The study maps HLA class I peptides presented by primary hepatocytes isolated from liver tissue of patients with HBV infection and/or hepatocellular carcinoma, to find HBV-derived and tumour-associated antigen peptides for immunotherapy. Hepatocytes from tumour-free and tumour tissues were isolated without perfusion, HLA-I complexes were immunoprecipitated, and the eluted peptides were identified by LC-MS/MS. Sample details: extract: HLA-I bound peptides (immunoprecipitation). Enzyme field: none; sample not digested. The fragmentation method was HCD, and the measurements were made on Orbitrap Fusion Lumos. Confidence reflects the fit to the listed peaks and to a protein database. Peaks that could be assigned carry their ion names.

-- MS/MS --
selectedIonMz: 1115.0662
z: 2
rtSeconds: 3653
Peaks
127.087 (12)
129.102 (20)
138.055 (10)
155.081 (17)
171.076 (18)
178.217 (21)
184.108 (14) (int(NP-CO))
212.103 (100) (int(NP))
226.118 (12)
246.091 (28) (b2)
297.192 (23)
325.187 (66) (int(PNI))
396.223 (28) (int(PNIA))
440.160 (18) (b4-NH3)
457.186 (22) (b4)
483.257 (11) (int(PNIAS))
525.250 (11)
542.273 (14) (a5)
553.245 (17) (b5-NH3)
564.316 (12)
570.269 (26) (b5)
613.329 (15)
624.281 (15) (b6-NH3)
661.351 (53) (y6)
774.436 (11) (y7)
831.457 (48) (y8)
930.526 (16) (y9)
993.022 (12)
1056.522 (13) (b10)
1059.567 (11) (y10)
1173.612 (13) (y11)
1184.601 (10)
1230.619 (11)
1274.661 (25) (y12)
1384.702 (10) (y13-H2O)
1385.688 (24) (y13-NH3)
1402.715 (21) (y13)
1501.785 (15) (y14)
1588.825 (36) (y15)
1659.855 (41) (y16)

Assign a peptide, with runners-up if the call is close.
MNPNIASVQTNEVGLKQADTV (0.99)

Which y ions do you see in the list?
y6, y7, y8, y9, y10, y11, y12, y13, y14, y15 and y16.

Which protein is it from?
Carbamoyl-phosphate synthase [ammonia], mitochondrial (CPS1, P31327), residues 462 to 482.